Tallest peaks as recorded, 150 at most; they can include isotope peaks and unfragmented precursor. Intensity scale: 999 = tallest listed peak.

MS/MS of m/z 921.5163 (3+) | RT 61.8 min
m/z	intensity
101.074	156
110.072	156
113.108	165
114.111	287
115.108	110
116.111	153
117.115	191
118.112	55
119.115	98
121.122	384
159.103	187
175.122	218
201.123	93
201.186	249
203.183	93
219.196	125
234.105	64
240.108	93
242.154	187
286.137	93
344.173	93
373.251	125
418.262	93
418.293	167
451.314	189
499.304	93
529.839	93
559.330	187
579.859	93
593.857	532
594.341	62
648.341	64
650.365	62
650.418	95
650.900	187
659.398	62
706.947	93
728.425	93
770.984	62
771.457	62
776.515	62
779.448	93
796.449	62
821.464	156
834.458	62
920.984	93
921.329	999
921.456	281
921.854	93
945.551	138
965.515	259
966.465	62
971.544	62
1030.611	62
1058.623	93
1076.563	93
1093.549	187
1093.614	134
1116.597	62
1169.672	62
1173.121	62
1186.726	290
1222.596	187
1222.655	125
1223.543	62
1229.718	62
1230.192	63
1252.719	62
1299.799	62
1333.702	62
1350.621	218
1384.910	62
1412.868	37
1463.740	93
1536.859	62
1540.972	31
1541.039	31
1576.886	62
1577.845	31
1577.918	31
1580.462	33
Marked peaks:
ion	m/z
reporter ion	113.108
reporter ion	114.111
reporter ion	115.108
reporter ion	116.111
reporter ion	117.115
reporter ion	118.112
reporter ion	119.115
reporter ion	121.122
y_1+	175.122
y_3+	373.251
b_1+	418.293
b_6++	529.839
y_5+	559.330
b_7++	593.857
b_9++	706.947
b_10++	770.984
y_7+	821.464
b_5+	945.551
y_9+	965.515
b_14++	971.544
y_10+	1093.549
b_16-H2O++	1093.614
y_19++	1116.597
b_7-NH3+	1169.672
y_20++	1173.121
b_7+	1186.726
y_11+	1222.596
b_8+	1299.799
b_9+	1412.868
y_13+	1463.740
Top hit: [iTRAQ8plex]-LLREELQLLQEQGSYVGEVVR - very high
Chemical formula: C115[13C]7H204N33[15N]O38
Monoisotopic mass: 2761.5281 Da
Precursor mass error: -0.4 ppm
Backbone bonds with an ion: 14 of 20
Taxon: Homo sapiens
Stretches of unproven order: R3-E5, G13-S14, Y15-V16, G17-E18

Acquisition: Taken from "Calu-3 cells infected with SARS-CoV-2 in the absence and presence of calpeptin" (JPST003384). Source species: Homo sapiens. Experimental condition: strain: Calu-3; material: cells. Digestion of the proteins employed trypsin. Which instrument? TripleTOF 5600.